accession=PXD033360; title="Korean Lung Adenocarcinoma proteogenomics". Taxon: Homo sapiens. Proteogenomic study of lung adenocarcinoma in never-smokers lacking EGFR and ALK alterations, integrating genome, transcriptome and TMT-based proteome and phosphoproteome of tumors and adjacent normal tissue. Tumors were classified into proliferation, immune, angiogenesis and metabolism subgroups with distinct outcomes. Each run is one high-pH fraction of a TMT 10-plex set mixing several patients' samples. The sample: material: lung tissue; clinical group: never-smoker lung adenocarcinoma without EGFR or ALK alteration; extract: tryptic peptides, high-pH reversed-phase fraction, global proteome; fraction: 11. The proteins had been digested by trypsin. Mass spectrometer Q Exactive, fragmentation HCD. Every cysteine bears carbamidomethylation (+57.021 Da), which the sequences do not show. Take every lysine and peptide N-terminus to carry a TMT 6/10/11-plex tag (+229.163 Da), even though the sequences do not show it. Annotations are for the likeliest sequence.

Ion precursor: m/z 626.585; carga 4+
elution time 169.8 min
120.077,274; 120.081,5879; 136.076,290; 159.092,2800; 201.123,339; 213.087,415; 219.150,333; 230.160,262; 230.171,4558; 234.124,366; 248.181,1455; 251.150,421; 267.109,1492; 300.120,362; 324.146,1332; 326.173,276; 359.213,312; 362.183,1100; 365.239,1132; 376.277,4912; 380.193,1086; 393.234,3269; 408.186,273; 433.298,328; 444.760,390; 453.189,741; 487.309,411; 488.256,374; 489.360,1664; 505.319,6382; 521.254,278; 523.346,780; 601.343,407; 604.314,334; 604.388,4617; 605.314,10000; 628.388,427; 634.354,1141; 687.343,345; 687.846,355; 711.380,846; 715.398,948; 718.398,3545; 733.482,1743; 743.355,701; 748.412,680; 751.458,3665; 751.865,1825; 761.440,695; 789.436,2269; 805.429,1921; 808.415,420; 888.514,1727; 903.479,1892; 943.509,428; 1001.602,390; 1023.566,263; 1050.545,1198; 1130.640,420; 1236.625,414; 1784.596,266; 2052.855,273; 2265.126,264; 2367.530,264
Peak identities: [(376.277, "y1+ +K"), (505.319, "y2+ +E"), (604.388, "y3+ +V"), (751.458, "y4+ +F"), (888.514, "y5+ +H"), (444.760, "y5++"), (1001.602, "y6+ +L"), (1130.640, "y7+ +E"), (634.354, "y8++ +H"), (393.234, "b1+ +Y"), (605.314, "b3+ +PD"), (718.398, "b4+ +L"), (789.436, "b5+ +A"), (903.479, "b6+ +N"), (1050.545, "b7+ +F"), (1236.625, "b8+ +W"), (687.343, "b9++ +H"), (751.865, "b10++ +E"), (808.415, "b11++ +L"), (487.309, "y2-H2O+"), (743.355, "b10-NH3++"), (365.239, "a1+"), (761.440, "a5+"), (213.087, "internal PD"), (251.150, "internal LH"), (267.109, "internal HE"), (324.146, "internal WH"), (326.173, "internal PDL"), (362.183, "internal HEL-H2O"), (380.193, "internal HEL"), (453.189, "internal WHE"), (120.081, "immonium F"), (136.076, "immonium Y"), (159.092, "immonium W"), (230.171, "whole tag"), (687.846, "b9++ iso1")]
Ranked matches:
- YPDLANFWHELHFVEK [0.99]
Formula: C115[13C]8H173N25[15N]2O29 | Bonds covered: 14 of 15 | Source protein: Formin-like protein 3 (FMNL3, Q8IVF7) | Location: 820-835 | Neutral mass: 2502.311 Da